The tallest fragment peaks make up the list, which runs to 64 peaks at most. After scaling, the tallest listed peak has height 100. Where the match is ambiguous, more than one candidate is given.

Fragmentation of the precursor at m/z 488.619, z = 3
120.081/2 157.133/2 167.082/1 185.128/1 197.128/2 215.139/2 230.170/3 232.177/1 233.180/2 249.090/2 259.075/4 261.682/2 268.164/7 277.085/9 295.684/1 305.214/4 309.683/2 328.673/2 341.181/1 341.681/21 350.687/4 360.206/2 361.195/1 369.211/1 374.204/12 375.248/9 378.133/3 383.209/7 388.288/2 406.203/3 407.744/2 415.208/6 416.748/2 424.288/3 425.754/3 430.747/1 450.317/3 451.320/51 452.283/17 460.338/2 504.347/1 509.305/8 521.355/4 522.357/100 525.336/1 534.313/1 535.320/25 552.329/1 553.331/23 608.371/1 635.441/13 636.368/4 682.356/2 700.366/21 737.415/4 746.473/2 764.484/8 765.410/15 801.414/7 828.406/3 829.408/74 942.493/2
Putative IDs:
#1 [TMTpro]-FTM[Oxidation]ELAK[TMTpro], probability 99%
PTMs: a TMTpro tag on the N-terminus, oxidation on M3 and a TMTpro tag on K7; Calculated mass: 1462.8351 Da; Share of listed intensity explained: 76%; Bond coverage: 6 of 6; Taxon: Mus musculus; Neutral mass: 1462.835 Da; Residues the ladder does not order: none
Ions assigned:
120.081/2[Imm-F] 157.133/2[internal LA-CO] 167.082/1[?] 185.128/1[internal LA] 197.128/2[?] 215.139/2[?] 230.170/3[?] 232.177/1[?] 233.180/2[?] 249.090/2[internal TM[Oxidation]] 259.075/4[internal M[Oxidation]E-H2O] 261.682/2[y2++] 268.164/7[?] 277.085/9[internal M[Oxidation]E] 295.684/1[?] 305.214/4[intact tag] 309.683/2[?] 328.673/2[?] 341.181/1[?] 341.681/21[?] 350.687/4[?] 360.206/2[?] 361.195/1[?] 369.211/1[?] 374.204/12[?] 375.248/9[?] 378.133/3[internal TM[Oxidation]E] 383.209/7[?] 388.288/2[?] 406.203/3[?] 407.744/2[?] 415.208/6[?] 416.748/2[?] 424.288/3[a1+] 425.754/3[?] 430.747/1[?] 450.317/3[?] 451.320/51[y1+] 452.283/17[b1+] 460.338/2[?] 504.347/1[y2-H2O+] 509.305/8[?] 521.355/4[?] 522.357/100[y2+] 525.336/1[a2+] 534.313/1[?] 535.320/25[b2-H2O+] 552.329/1[?] 553.331/23[b2+] 608.371/1[?] 635.441/13[y3+] 636.368/4[b3-CH4SO+] 682.356/2[b3-H2O+] 700.366/21[b3+] 737.415/4[?] 746.473/2[y4-H2O+] 764.484/8[y4+] 765.410/15[b4-CH4SO+] 801.414/7[a4+] 828.406/3[?] 829.408/74[b4+] 942.493/2[b5+]

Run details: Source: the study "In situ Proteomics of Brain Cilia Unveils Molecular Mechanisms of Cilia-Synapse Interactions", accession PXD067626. The sample was taken from Mus musculus. Sample conditions: extract: streptavidin-enriched biotinylated proteins; fraction: fraction 9. Peptides were produced with trypsin as the protease. Fragmentation: HCD.